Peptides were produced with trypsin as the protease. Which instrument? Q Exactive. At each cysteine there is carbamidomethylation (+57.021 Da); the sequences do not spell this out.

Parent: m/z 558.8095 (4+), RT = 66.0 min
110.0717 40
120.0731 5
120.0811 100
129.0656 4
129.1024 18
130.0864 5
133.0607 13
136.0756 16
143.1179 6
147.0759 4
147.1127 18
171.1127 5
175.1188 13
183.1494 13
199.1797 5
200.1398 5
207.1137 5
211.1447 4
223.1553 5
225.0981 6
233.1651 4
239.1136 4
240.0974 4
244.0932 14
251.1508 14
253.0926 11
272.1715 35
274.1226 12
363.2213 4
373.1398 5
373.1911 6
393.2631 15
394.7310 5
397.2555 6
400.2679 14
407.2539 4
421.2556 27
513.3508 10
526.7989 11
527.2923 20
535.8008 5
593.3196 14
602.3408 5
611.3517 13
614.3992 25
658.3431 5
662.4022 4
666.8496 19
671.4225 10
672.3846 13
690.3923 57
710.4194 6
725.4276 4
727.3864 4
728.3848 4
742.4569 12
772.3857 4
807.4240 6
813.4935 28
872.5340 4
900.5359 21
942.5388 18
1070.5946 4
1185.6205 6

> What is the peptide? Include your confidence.
AVLHPTAPLFDQEAQTLKPR
P(correct): 99%

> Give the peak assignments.
175.1188 y1 +R; 272.1715 y2 +P; 400.2679 y3 +K; 513.3508 y4 +L; 614.3992 y5 +T; 742.4569 y6 +Q; 813.4935 y7 +A; 407.2539 y7++; 942.5388 y8 +E; 1070.5946 y9 +Q; 535.8008 y9++; 1185.6205 y10 +D; 593.3196 y10++; 666.8496 y11++ +F; 171.1127 b2 +AV; 421.2556 b4 +LH; 690.3923 b7 +PTA; 900.5359 b9 +PL; 725.4276 y6-NH3; 363.2213 y6-NH3++; 526.7989 y9-H2O++; 527.2923 y9-NH3++; 672.3846 b7-H2O; 143.1179 a2; 393.2631 a4; 662.4022 a7; 872.5340 a9; 183.1494 int. PL-CO; 211.1447 int. PL; 223.1553 int. LH-CO; 244.0932 int. DQ; 251.1508 int. LH; 110.0717 imm(H); 120.0811 imm(F)

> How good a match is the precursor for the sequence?
The error is +1.2 ppm relative to the theoretical m/z of 558.8088.

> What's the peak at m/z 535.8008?
That's y9++ at m/z 535.8008, in other words the last 9 residues (QEAQTLKPR), charge 2+.